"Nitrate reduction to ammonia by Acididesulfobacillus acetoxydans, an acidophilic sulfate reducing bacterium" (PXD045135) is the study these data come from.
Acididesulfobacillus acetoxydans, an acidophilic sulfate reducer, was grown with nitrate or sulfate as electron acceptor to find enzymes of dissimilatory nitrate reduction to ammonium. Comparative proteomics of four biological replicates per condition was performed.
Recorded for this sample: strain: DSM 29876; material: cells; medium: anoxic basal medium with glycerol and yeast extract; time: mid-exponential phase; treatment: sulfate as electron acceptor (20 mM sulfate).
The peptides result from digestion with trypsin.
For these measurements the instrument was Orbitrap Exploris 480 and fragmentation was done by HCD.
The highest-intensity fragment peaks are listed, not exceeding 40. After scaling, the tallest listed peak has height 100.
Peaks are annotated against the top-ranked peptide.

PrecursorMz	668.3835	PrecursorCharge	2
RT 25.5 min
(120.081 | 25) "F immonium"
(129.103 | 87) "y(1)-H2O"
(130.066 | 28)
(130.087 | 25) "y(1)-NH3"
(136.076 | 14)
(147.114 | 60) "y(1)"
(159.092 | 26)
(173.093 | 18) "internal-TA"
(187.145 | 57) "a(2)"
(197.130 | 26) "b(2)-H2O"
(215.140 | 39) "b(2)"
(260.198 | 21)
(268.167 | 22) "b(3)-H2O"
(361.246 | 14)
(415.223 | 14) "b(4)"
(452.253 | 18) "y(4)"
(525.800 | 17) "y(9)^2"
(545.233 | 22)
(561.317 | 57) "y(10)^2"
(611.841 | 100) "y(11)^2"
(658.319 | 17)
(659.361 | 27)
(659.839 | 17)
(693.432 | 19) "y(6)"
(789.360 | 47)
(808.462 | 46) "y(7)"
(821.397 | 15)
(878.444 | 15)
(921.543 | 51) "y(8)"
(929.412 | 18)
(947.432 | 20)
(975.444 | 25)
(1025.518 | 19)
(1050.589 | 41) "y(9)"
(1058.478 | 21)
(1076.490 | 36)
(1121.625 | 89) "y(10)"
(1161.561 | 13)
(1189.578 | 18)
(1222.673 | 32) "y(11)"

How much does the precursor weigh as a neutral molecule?
It is 1334.752 Da, since (m/z − 1.00728) × 2 gives that value.

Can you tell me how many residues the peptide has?
Length: 12 residues.

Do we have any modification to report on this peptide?
No, none to report.

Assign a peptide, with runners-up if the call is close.
ITAELDKLTGFK (confident, 99%)

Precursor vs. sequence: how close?
By calculation the m/z is 668.3796, which means an error of +5.9 ppm.

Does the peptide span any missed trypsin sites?
After K7; 1 in total.